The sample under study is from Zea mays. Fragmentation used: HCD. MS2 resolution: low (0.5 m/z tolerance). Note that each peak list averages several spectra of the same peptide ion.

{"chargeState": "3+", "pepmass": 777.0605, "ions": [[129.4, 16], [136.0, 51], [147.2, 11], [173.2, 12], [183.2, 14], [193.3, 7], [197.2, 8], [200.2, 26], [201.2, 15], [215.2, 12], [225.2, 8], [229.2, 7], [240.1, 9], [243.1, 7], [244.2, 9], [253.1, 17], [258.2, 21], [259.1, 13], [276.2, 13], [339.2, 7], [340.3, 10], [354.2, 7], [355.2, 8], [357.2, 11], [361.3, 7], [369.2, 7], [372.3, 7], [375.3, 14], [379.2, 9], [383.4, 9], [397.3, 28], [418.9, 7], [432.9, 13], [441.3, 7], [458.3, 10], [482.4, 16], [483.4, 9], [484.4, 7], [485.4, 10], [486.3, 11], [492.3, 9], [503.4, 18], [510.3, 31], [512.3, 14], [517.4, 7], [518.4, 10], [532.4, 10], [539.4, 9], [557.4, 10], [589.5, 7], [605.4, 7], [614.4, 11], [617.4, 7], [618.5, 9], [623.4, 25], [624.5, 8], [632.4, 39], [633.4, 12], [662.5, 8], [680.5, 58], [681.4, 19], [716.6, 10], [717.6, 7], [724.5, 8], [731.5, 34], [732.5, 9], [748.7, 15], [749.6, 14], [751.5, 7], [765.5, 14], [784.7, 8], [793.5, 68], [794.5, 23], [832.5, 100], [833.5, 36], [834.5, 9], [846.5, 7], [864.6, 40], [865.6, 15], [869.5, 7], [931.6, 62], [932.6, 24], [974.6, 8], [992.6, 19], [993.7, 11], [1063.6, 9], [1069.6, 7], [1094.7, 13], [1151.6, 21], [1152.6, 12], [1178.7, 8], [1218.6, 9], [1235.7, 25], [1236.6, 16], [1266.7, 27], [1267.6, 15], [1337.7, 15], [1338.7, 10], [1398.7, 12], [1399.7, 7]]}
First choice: DHSGILGLAQADGYVTVEQVEK 0.99
Modifications: none
Calculated mass: 2328.1598 Da
Share of listed intensity explained: 72%
Bonds covered: 19 of 21
Stretches of unproven order: D1-H2, G4-I5
Annotated peaks: 136.0 imm(Y), 147.2 y1, 225.2 a2, 253.1 b2, 276.2 y2, 340.3 b3, 369.2 a4, 375.3 y3, 379.2 b4-H2O, 397.3 b8^2 or b4, 432.9 b9^2, 485.4 y4-H2O, 486.3 y4-NH3, 492.3 b5-H2O, 503.4 y4, 510.3 b5, 532.4 b11^2, 605.4 b6-H2O, 614.4 y5-H2O, 618.5 b13^2, 623.4 b6, 624.5 b6 isotope, 632.4 y5, 633.4 y5 isotope, 662.5 b7-H2O, 680.5 b7, 681.4 b7 isotope, 724.5 y13-H2O^2, 731.5 y6, 732.5 y6 isotope, 765.5 a8, 793.5 b8, 794.5 b8 isotope, 832.5 y7, 833.5 y7 isotope, 846.5 b9-H2O, 864.6 b9, 865.6 b9 isotope, 931.6 y8, 932.6 y8 isotope, 974.6 b10-H2O, 992.6 b10, 993.7 b10 isotope, 1063.6 b11, 1094.7 y9, 1151.6 y10, 1152.6 y10 isotope, 1178.7 b12, 1235.7 b13, 1236.6 b13 isotope, 1266.7 y11, 1267.6 y11 isotope, 1337.7 y12, 1338.7 y12 isotope, 1398.7 b14, 1399.7 b14 isotope